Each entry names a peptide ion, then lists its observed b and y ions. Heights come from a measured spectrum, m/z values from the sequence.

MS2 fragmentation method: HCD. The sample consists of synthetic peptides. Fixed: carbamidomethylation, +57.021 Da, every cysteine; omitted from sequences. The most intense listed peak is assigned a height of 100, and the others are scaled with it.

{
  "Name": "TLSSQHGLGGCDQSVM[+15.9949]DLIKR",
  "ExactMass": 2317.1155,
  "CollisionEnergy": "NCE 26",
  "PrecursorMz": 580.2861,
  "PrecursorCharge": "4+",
  "mz": [175.119, 215.139, 302.171, 303.214, 356.175, 396.226, 416.298, 445.760, 489.276, 529.382, 555.608, 601.294, 610.819, 643.980, 644.409, 672.991, 690.834, 702.002, 711.342, 719.345, 739.697, 747.856, 791.444, 804.398, 832.908, 890.513, 901.438, 965.467, 977.545],
  "intensity": [4, 17, 1, 1, 1, 1, 1, 2, 3, 1, 1, 4, 1, 1, 2, 5, 1, 100, 1, 1, 6, 6, 4, 2, 6, 1, 3, 1, 1],
  "assignment": ["y1", "b2", "b3", "y2", "b7++", "y6++", "y3", "y7++", "y8++", "y4", "y15+++", "y16+++", "y10++", "y17+++", "y5", "y18+++", "y11++", "y19+++", "b7", "y12++", "y20+++", "y13++", "y6", "y14++", "y15++", "y7", "y16++", "y17++", "y8"]
}

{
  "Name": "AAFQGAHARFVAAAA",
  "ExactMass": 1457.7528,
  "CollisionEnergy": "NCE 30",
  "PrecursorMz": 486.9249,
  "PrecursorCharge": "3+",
  "mz": [143.081, 161.092, 303.166, 455.736, 521.283, 529.270, 578.804, 614.323, 649.841, 658.847, 683.326, 685.360, 694.365, 776.441, 913.500, 1041.559],
  "intensity": [23, 30, 2, 14, 3, 26, 77, 100, 68, 13, 4, 14, 5, 3, 3, 6],
  "assignment": ["b2", "y2", "y4", "b9++", "y11++", "b10++", "b11++", "b12++", "b13++", "y13++", "b7", "b14++", "y14++", "y8", "y9", "y11"]
}

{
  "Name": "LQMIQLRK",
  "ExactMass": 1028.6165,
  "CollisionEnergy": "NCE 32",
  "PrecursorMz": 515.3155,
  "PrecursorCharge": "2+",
  "mz": [147.113, 242.150, 272.682, 303.214, 329.224, 373.190, 394.744, 416.298, 458.773, 486.274, 544.357, 614.333, 657.441, 788.481, 883.518, 916.540],
  "intensity": [13, 58, 1, 5, 1, 14, 8, 7, 13, 2, 23, 1, 30, 100, 1, 10],
  "assignment": ["y1", "b2", "y4++", "y2", "y5++", "b3", "y6++", "y3", "y7++", "b4", "y4", "b5", "y5", "y6", "b7", "y7"]
}

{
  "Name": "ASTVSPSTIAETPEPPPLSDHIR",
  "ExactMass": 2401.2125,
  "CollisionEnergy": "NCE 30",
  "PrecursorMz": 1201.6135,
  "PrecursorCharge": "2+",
  "mz": [175.119, 359.193, 425.262, 446.225, 627.321, 837.458, 934.510, 979.005, 1022.521, 1031.563, 1145.568, 1257.659, 1358.706, 1487.749, 1558.786],
  "intensity": [5, 5, 25, 4, 3, 4, 10, 10, 4, 100, 4, 78, 25, 12, 22],
  "assignment": ["y1", "b4", "y3", "b5", "y5", "y7", "y8", "y18++", "y19++", "y9", "b12", "y11", "y12", "y13", "y14"]
}

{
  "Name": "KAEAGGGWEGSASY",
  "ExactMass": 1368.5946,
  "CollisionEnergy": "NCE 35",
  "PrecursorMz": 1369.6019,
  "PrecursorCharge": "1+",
  "mz": [200.139, 269.113, 329.182, 400.219, 457.241, 514.262, 571.283, 613.246, 757.363, 886.405, 943.427, 1030.459],
  "intensity": [22, 17, 32, 61, 62, 27, 79, 33, 91, 100, 31, 25],
  "assignment": ["b2", "y2", "b3", "b4", "b5", "b6", "b7", "y6", "b8", "b9", "b10", "b11"]
}

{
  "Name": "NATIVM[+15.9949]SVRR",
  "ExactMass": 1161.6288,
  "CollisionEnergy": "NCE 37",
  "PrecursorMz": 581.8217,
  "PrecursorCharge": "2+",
  "mz": [175.119, 186.087, 287.135, 331.220, 332.682, 382.216, 400.219, 430.288, 438.758, 489.282, 499.287, 517.320, 524.800, 664.356, 733.355, 763.424, 832.423, 876.508, 977.556, 988.524],
  "intensity": [100, 76, 54, 4, 3, 61, 23, 5, 5, 12, 10, 21, 6, 9, 1, 10, 1, 4, 9, 7],
  "assignment": ["y1", "b2", "b3", "y2", "y5++", "y6++", "b4", "y3", "y7++", "y8++", "b5", "y4", "y9++", "y5", "b7", "y6", "b8", "y7", "y8", "b9"]
}

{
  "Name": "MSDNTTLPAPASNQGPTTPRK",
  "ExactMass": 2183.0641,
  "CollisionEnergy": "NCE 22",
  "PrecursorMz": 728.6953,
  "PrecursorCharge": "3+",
  "mz": [147.113, 219.080, 334.107, 378.722, 400.267, 448.150, 543.289, 549.197, 627.333, 650.245, 662.852, 711.378, 756.436, 763.329, 767.920, 818.444, 868.968, 925.990, 983.503, 1027.019],
  "intensity": [1, 4, 2, 1, 1, 4, 1, 6, 12, 2, 1, 100, 2, 6, 21, 32, 12, 7, 16, 11],
  "assignment": ["y1", "b2", "b3", "y7++", "y3", "b4", "y10++", "b5", "y12++", "b6", "y13++", "y14++", "y7", "b7", "y15++", "y16++", "y17++", "y18++", "y19++", "y20++"]
}

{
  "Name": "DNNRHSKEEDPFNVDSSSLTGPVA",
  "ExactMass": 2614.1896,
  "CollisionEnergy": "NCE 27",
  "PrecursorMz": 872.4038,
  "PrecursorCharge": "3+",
  "mz": [189.123, 286.176, 343.198, 444.245, 500.221, 555.750, 613.263, 637.280, 735.324, 792.345, 841.880, 852.407, 899.393, 942.909, 986.425, 1029.941, 1086.483, 1110.492, 1137.007, 1165.518, 1225.519],
  "intensity": [4, 65, 38, 24, 6, 4, 31, 7, 11, 14, 24, 4, 26, 5, 11, 31, 43, 6, 49, 100, 17],
  "assignment": ["y2", "y3", "y4", "y5", "b4", "b9++", "b10++", "b5", "b12++", "b13++", "b14++", "b7", "b15++", "b16++", "b17++", "b18++", "b19++", "b9", "b20++", "b21++", "b10"]
}

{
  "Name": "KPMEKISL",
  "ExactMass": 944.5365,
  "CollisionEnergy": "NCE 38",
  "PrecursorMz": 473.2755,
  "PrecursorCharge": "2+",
  "mz": [132.102, 219.134, 226.155, 332.218, 357.195, 409.228, 460.313, 486.238, 589.356, 614.333, 720.396, 727.417, 814.449, 817.449],
  "intensity": [45, 66, 14, 3, 9, 20, 21, 100, 11, 27, 17, 5, 3, 22],
  "assignment": ["y1", "y2", "b2", "y3", "b3", "y7++", "y4", "b4", "y5", "b5", "y6", "b6", "b7", "y7"]
}

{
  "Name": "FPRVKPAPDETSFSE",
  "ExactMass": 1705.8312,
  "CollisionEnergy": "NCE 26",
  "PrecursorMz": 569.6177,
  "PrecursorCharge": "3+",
  "mz": [148.060, 235.092, 245.128, 363.227, 382.161, 398.745, 401.230, 447.271, 500.298, 504.785, 569.306, 619.830, 628.393, 663.346, 731.862, 736.880, 780.389, 780.396, 796.483, 1008.562, 1325.685],
  "intensity": [74, 80, 1, 1, 3, 3, 3, 1, 5, 4, 8, 12, 3, 66, 1, 100, 71, 71, 4, 1, 1],
  "assignment": ["y1", "y2", "b2", "b6++", "y3", "b7++", "b3", "b8++", "b4", "b9++", "b10++", "b11++", "b5", "b12++", "y13++", "b13++", "y14++", "b14++", "b7", "b9", "b12"]
}